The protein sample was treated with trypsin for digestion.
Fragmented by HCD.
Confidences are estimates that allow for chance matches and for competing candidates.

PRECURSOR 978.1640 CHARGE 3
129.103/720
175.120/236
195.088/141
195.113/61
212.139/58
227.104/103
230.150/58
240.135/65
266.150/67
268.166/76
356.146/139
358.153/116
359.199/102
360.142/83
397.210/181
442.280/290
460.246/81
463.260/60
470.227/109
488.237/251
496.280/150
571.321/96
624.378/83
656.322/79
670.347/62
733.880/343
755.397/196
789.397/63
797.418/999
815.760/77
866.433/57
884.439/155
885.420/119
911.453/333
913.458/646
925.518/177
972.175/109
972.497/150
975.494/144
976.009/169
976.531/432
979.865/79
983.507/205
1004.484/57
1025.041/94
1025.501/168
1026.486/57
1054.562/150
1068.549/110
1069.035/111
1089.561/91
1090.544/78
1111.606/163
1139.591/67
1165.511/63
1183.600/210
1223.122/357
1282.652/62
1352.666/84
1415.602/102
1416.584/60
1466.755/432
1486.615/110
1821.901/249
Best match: KTEEPAVEVKPEEPSVEEKPEEPAVR, probability 99%
Mods: none | Formula: C127H206N32O47 | Mass error: -0.4 ppm | Share of listed intensity explained: 67% | Backbone bonds with an ion: 17 of 25 | Order not shown by the fragments: K1-T2, P5-A6, P11-E13, P14-S15, P20-E21, P23-V25
Explained peaks: y1 175.120, b2-H2O 212.139, internal EP 227.104, b2 230.150, internal PAV 268.166, internal EEP 356.146, b3 359.199, internal TEE 360.142, internal EPAV 397.210, y4 442.280, y8^2+ 463.260, b4-H2O 470.227, b4 488.237, internal PAVEV 496.280, y5 571.321, internal PAVEVK 624.378, b6 656.322, internal PSVEEK 670.347, b13^2+ 733.880, b7 755.397, y14-H2O^2+ 789.397, y7 797.418, b8-H2O 866.433, b8 884.439, y16^2+ 911.453, y8 925.518, parent-H2O^3+ 972.175, parent-NH3^3+ 972.497, y17^2+ 975.494, b9 983.507, b18^2+ 1004.484, y18^2+ 1025.041, y9 1054.562, b19^2+ 1068.549, y19^2+ 1089.561, b10 1111.606, y10 1183.600, y22^2+ 1223.122, y11 1282.652, y12-NH3 1352.666, b13 1466.755, y16 1821.901